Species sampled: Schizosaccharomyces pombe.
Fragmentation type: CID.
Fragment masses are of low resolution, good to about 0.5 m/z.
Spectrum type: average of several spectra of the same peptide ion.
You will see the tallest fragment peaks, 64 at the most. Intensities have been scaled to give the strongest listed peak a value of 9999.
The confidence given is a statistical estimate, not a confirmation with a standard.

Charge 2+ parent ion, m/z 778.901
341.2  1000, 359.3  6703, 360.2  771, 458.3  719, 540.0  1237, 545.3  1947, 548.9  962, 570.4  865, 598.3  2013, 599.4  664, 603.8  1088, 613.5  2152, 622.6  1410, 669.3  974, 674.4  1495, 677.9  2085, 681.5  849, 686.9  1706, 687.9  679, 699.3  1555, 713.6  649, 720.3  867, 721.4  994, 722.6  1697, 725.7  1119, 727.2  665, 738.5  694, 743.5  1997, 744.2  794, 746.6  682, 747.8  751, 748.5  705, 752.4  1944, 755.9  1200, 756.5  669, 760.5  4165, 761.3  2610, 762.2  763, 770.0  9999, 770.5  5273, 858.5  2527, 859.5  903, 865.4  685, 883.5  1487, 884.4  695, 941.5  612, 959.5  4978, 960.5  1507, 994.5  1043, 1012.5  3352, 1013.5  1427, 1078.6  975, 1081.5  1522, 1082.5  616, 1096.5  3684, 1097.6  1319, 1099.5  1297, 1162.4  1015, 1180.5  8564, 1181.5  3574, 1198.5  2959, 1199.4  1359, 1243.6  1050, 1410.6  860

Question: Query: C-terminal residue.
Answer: Lysine (K).

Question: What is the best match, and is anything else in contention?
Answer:
* IAEFHTALESVPDK, almost certain, 99%

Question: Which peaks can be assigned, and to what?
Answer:
770.0 → p-H2O 2+
359.3 → y3
959.5 → y9
1096.5 → y10
1012.5 → b9
1198.5 → b11
858.5 → y8
613.5 → y11-H2O 2+
598.3 → b5
545.3 → y5
752.4 → b7-H2O
686.9 → y12 2+
722.6 → y13 2+
699.3 → b6
1081.5 → b10-H2O
960.5 → y9 isotope
674.4 → y6
883.5 → b8
1013.5 → b9 isotope
622.6 → y11 2+
1199.4 → b11 isotope
1097.6 → y10 isotope
1099.5 → b10
1243.6 → y11
994.5 → b9-H2O
341.2 → y3-H2O
1078.6 → y10-H2O
548.9 → y10 2+
859.5 → y8 isotope
570.4 → a5
1410.6 → b13
360.2 → y3 isotope
458.3 → y4
884.4 → b8 isotope
865.4 → b8-H2O
599.4 → b5 isotope
1082.5 → b10-H2O isotope
941.5 → y9-H2O